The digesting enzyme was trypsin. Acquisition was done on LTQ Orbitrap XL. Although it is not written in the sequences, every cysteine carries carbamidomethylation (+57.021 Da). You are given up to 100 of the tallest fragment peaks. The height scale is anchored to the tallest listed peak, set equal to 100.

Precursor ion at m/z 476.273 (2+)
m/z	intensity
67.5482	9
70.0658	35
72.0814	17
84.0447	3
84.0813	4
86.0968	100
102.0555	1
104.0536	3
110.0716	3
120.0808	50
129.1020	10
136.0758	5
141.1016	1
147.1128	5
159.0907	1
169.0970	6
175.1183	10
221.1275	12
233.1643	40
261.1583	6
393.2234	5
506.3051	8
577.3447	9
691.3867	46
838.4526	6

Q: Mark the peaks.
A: 175.1183 -> y1, 393.2234 -> y3, 506.3051 -> y4, 577.3447 -> y5, 691.3867 -> y6, 838.4526 -> y7, 261.1583 -> b2, 233.1643 -> a2, 86.0968 -> immonium L/I, 120.0808 -> immonium F

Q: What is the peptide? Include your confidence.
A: LFNALFAR [99%]

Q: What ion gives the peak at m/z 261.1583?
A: At m/z 261.1583: b2, corresponding to the first 2 residues (LF), charge 1+.

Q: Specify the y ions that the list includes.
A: y1, y3, y4, y5, y6 and y7.

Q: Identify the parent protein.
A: Cell division protein ZapE (PP_2352, Q88KD8), residues 171 to 178.